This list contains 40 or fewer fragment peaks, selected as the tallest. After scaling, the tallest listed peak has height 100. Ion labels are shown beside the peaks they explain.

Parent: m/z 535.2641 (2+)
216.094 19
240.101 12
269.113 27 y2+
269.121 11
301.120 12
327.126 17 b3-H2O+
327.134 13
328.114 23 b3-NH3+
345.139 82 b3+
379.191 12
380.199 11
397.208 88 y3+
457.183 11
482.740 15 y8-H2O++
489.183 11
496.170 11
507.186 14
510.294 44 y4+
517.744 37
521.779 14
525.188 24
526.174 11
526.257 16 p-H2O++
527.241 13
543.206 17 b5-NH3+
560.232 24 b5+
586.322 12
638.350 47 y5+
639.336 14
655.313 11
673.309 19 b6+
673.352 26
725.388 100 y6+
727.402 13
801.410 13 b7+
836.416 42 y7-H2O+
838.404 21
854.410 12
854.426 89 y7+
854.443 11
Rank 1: SQESQIKSY
How sure: 99%
Formula: C45H72N12O18; Precursor mass error: +4.6 ppm; Residues the ladder does not order: S1-Q2, S8-Y9

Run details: Sample species: Mus musculus. Sample conditions: material: muscle; extract: endogenous peptide extract. The experiment did not involve protease digestion of the sample. The experiment used timsTOF HT as its mass spectrometer.